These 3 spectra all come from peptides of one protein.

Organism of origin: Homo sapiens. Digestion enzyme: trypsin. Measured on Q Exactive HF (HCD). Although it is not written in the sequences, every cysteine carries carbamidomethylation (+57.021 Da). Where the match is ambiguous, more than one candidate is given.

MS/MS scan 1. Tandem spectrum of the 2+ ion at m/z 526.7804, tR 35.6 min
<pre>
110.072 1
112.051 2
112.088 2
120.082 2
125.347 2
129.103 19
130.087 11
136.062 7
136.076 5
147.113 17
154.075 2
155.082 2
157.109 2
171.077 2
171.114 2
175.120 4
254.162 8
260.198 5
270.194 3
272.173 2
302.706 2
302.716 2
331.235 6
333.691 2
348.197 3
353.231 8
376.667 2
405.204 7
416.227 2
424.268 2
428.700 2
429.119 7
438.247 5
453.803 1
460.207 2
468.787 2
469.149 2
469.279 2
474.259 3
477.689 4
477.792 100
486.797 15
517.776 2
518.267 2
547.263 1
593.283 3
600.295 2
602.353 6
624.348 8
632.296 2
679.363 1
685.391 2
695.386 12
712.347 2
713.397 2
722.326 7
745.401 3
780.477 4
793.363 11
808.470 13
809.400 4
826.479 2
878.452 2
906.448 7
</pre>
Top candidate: RIT[+79.9663]AAEALK
Confidence in the match: 99%
Other contenders: nothing close
Marked peaks:
112.088	immonium R-NH3
129.103	y1-H2O
130.087	y1-NH3
147.113	y1
260.198	y2
270.194	b2
331.235	y3
348.197	b7-H3PO4 2+
353.231	b3-H3PO4
424.268	b4-H3PO4
477.792	precursor-H3PO4 2+
517.776	precursor-H2O 2+
518.267	precursor-NH3 2+
593.283	b5
602.353	y6
624.348	b6-H3PO4
685.391	y7-H3PO4
695.386	b7-H3PO4
722.326	b6
793.363	b7
808.470	b8-H3PO4
878.452	a8
906.448	b8

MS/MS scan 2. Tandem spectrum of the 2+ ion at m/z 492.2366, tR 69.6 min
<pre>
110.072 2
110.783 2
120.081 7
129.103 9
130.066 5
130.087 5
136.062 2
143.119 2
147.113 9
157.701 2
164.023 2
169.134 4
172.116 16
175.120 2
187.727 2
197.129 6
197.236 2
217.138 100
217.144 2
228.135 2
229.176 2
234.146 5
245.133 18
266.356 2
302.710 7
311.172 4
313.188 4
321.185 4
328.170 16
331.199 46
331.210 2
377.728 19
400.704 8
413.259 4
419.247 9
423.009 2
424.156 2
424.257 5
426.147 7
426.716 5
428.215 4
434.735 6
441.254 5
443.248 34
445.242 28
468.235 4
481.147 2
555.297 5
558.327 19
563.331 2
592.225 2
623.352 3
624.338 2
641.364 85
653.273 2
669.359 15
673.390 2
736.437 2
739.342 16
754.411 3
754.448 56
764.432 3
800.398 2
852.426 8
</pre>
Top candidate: MLT[+79.9663]INPSK
Confidence in the match: 99%
Other contenders: nothing close
Marked peaks:
129.103	y1-H2O
130.087	y1-NH3
147.113	y1
217.138	a2
228.135	internal IN
234.146	y2
245.133	b2
313.188	y3-H2O
321.185	y6-H3PO4 2+
328.170	b3-H3PO4
331.199	y3
377.728	y7-H3PO4 2+
426.147	b3
426.716	y7 2+
428.215	y4-NH3
441.254	b4-H3PO4
443.248	precursor-H3PO4 2+
445.242	y4
555.297	b5-H3PO4
558.327	y5
641.364	y6-H3PO4
653.273	b5
739.342	y6
754.448	y7-H3PO4
852.426	y7

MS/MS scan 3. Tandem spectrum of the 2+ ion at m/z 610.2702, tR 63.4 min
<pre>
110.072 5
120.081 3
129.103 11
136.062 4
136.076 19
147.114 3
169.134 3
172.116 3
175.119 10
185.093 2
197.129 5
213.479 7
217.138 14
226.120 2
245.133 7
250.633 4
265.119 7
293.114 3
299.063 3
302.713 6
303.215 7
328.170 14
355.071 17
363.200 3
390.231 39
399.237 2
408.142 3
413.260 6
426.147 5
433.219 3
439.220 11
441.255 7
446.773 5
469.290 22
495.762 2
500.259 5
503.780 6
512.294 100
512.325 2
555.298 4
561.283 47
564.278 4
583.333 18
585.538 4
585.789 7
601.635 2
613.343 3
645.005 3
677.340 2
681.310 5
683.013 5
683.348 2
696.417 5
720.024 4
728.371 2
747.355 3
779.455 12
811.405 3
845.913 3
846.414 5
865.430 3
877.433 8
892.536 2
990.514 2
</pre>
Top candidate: MLT[+79.9663]INPS[+79.9663]KR
Confidence in the match: 99%
Other contenders: nothing close
Marked peaks:
175.119	y1
217.138	a2
245.133	b2
303.215	y2
328.170	b3-H3PO4
426.147	b3
439.220	y7-H3PO4 2+
441.255	b4-H3PO4
469.290	y4-H3PO4
495.762	y8-H3PO4 2+
555.298	b5-H3PO4
561.283	precursor-H3PO4 2+
583.333	y5-H3PO4
681.310	y5
696.417	y6-H3PO4
877.433	y7-H3PO4
990.514	y8-H3PO4

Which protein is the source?
Calcium/calmodulin-dependent protein kinase type II subunit alpha (CAMK2A, Q9UQM7).

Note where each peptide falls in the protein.
MLTINPSK (251-258), MLTINPSKR (251-259), RITAAEALK (259-267).

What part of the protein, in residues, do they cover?
Residue count: 17 covered of 478 total (4%).